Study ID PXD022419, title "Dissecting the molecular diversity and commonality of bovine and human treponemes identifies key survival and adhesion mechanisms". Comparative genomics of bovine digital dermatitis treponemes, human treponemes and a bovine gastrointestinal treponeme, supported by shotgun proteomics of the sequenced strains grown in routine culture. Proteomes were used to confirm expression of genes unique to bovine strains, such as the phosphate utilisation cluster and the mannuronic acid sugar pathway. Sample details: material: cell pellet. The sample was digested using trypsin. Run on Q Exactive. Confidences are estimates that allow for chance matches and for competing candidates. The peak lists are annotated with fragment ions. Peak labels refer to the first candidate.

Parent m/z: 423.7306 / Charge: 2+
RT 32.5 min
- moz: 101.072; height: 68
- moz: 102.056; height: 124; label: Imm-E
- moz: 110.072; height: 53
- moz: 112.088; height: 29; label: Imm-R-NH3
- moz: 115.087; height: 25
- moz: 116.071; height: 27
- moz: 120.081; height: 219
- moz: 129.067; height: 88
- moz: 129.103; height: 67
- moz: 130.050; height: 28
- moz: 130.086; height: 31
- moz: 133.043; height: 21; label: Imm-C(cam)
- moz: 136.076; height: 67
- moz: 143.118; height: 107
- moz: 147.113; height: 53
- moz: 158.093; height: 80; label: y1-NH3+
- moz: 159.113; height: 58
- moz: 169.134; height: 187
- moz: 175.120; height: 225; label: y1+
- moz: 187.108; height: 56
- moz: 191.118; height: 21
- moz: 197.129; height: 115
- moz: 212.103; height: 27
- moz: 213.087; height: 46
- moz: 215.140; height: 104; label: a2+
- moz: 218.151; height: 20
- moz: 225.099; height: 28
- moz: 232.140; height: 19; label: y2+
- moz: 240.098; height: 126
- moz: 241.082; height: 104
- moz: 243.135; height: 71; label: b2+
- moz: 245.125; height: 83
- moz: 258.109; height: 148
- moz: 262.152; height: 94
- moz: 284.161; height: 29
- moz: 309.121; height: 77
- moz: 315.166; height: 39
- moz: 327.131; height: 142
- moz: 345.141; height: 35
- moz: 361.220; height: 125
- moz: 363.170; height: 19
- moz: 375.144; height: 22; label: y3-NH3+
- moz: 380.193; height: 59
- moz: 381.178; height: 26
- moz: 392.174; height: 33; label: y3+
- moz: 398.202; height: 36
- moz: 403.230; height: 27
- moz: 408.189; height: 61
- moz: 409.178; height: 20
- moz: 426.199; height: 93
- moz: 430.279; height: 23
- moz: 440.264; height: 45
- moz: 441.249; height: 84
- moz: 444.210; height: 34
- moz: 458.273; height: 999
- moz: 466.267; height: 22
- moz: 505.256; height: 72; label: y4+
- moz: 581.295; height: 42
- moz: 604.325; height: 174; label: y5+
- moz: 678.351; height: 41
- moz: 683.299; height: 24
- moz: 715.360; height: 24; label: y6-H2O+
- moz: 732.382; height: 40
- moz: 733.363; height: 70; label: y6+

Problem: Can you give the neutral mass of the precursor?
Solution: Applying (m/z − 1.00728) × 2 yields 845.447 Da.

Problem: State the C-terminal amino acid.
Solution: R, that is, arginine.

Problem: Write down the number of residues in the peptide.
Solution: The peptide has 7 residues.

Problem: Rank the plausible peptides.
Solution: LEVLC[+57.0215]GR - 99%

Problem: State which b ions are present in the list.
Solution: b2.